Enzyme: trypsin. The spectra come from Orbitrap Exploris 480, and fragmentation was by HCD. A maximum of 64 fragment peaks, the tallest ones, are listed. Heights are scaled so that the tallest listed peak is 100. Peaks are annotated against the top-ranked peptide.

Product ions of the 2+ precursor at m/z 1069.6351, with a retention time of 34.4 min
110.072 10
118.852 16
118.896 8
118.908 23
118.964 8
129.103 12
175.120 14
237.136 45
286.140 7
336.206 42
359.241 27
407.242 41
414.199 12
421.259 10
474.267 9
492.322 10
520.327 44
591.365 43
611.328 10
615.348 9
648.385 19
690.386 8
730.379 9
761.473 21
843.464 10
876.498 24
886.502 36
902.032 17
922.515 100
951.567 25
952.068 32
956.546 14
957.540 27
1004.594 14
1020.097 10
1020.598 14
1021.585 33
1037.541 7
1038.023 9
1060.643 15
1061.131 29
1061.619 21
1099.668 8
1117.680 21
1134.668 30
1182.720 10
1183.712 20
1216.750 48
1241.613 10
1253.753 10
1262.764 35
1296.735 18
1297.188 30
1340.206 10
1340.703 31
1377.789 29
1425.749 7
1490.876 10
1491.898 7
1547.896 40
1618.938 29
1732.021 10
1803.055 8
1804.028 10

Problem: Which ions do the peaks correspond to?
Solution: 110.07 [imm(H)]; 175.12 [y1]; 237.14 [b2]; 286.14 [GLD internal]; 336.21 [b3]; 359.24 [y3]; 407.24 [b4]; 421.26 [HVAL internal]; 474.27 [y4]; 520.33 [b5]; 591.37 [b6]; 611.33 [y5]; 648.39 [b7]; 761.47 [b8]; 876.50 [b9]; 902.03 [y17++]; 922.52 [y8]; 951.57 [y18++]; 952.07 [y18++ isotope]; 1004.59 [b10]; 1020.10 [y19++]; 1020.60 [y19++ isotope]; 1021.59 [y9]; 1099.67 [b11-H2O]; 1117.68 [b11]; 1134.67 [y10]; 1216.75 [b12]; 1262.76 [y11]; 1377.79 [y12]; 1490.88 [y13]; 1547.90 [y14]; 1618.94 [y15]; 1732.02 [y16]; 1803.06 [y17]

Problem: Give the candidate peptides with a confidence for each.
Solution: VHVALAGLDKLVPTLHDALR (99%)

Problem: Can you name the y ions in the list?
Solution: y1, y3, y4, y5, y8, y9, y10, y11, y12, y13, y14, y15, y16, y17, y18 and y19.